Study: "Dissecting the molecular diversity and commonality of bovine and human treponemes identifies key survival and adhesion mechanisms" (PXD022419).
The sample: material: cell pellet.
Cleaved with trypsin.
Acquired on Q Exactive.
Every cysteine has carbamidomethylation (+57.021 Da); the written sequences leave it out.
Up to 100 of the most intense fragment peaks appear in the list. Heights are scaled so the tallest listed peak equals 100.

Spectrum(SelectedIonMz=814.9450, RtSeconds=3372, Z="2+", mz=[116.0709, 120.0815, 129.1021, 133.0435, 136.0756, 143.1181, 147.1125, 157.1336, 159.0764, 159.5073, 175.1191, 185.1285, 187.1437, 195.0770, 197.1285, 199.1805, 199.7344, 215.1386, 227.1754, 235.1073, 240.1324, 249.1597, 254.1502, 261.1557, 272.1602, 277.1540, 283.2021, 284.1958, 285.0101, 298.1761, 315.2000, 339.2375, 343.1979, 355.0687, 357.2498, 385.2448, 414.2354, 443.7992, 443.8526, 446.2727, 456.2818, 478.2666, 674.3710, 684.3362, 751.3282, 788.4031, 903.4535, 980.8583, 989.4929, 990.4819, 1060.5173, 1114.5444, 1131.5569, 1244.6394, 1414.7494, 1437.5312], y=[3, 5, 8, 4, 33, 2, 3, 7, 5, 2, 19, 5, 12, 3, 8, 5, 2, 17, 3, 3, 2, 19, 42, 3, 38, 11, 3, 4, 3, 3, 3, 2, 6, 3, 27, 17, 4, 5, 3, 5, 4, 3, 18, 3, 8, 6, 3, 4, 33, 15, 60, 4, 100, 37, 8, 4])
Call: ITGLIAASNNPMSAIR
Posterior probability: 0.99
Mods: none
Molecular formula: C69H121N21O22S
Monoisotopic mass: 1627.8716 Da
Mass error: +2.4 ppm
Backbone bonds with an ion: 10 of 15
Stretches of unproven order: I1-T2, S8-N9, P11-M12, S13-I15
Fragment assignments:
ion	m/z
int(IA-CO)	157.1336
int(TG)	159.0764
y1	175.1191
int(IA)	185.1285
a2	187.1437
b2-H2O	197.1285
int(LI-CO)	199.1805
b2	215.1386
int(LI)	227.1754
b3-H2O	254.1502
b3	272.1602
int(GLI)	284.1958
int(IAAS)	343.1979
a4	357.2498
b4	385.2448
y4	446.2727
y6	674.3710
y7	788.4031
y9	989.4929
y10	1060.5173
y11	1131.5569
y12	1244.6394
y14	1414.7494